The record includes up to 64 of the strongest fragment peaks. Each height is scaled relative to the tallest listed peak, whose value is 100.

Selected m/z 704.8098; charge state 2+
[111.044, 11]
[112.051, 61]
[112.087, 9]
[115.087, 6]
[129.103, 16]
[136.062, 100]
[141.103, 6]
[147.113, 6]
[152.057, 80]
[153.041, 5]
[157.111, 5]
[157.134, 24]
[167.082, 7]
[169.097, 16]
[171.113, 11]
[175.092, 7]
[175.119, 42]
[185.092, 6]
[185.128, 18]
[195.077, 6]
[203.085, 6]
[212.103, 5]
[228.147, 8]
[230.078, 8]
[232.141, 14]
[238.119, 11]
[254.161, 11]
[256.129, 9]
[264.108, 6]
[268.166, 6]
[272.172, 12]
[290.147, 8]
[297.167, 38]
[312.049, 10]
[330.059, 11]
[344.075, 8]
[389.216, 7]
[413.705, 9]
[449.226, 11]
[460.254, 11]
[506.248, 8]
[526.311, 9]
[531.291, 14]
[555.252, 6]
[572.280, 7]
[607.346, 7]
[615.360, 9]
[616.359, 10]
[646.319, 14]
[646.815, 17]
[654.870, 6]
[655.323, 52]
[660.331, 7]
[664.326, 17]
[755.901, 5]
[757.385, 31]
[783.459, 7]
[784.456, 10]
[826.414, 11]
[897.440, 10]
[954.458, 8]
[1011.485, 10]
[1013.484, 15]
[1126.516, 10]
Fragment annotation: 175.119 y1 +R; 290.147 y2 +D; 389.216 y3 +V; 460.254 y4 +A; 531.291 y5 +A; 660.331 y6 +E; 757.385 y7 +P; 185.128 b2 +LA; 826.414 y8-H3PO4; 413.705 y8-H3PO4++; 897.440 y9-H3PO4; 449.226 y9-H3PO4++; 954.458 y10-H3PO4; 1011.485 y11-H3PO4; 506.248 y11-H3PO4++; 1126.516 y12-H3PO4; 157.134 a2; 230.078 DGG internal; 112.087 immonium R-NH3
Suggested sequence: LADGGAS(ph)PEAAVDR (confident, 99%)
Mods: phosphorylation on S7
Chemical formula: C54H90N17O25P
Precursor error: +1.4 ppm
Intensity explained: 27%
Backbone bonds with an ion: 8 of 13
Protein: Uncharacterized protein (NCU00125, U9W327)
Taxon: Neurospora crassa
Neutral mass: 1407.605 Da
Stretches of unproven order: L1-A2, D3-S7

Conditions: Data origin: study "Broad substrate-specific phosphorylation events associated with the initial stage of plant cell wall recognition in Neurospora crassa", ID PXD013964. Species: Neurospora crassa. The sample: strain: FGSC 2489; genotype: wild type; medium: Vogel's salts, pre-grown on 2% sucrose; treatment: D-galacturonic acid + L-rhamnose; dose: 1 mM each; time: 2 minute; extract: IMAC phosphopeptide enrichment. Protein digestion was performed with trypsin. Run on Q Exactive.